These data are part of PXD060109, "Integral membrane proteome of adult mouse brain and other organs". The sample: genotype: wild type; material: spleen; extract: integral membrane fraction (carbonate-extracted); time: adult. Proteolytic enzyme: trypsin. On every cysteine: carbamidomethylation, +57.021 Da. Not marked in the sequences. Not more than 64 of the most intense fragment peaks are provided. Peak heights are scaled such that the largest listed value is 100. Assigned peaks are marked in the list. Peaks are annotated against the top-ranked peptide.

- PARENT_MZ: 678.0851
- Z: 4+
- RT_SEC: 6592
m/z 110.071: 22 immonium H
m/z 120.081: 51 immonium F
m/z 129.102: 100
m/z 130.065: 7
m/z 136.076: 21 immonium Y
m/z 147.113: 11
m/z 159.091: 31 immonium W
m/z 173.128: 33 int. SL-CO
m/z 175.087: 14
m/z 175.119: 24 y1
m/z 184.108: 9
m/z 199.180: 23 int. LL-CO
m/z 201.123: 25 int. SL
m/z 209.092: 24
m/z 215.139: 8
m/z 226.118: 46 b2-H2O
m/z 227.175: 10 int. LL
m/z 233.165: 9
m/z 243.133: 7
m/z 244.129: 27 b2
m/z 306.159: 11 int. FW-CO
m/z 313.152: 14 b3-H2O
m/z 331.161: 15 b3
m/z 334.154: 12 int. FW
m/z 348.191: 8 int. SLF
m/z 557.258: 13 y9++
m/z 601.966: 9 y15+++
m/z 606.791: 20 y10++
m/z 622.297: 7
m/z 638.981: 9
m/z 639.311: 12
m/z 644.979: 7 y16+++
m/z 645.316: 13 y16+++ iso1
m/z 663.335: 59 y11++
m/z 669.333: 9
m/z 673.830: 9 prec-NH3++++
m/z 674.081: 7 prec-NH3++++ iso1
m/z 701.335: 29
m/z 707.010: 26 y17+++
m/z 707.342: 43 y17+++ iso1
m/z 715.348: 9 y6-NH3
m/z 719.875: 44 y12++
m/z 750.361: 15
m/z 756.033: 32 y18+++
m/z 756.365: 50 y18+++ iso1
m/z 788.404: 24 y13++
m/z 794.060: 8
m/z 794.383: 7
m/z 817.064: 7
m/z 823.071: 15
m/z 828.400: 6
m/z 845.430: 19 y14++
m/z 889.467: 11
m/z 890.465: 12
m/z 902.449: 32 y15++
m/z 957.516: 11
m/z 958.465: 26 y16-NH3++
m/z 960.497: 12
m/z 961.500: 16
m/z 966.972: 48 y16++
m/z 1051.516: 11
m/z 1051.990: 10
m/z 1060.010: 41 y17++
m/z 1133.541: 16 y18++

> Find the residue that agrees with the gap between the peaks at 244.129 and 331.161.
The residue matching the gap of 87.032 is serine (S), residue mass 87.032.

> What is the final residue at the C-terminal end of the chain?
Arginine, written R.

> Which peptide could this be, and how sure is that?
1. DKSLFWENNHLLVMSYGENTRR [0.99]

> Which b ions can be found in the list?
b2 and b3.

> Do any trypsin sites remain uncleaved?
2 left uncut: after K2 and R21.

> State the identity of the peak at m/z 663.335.
You are looking at y11++ at m/z 663.335, which corresponds to the last 11 residues (LVMSYGENTRR), charge 2+.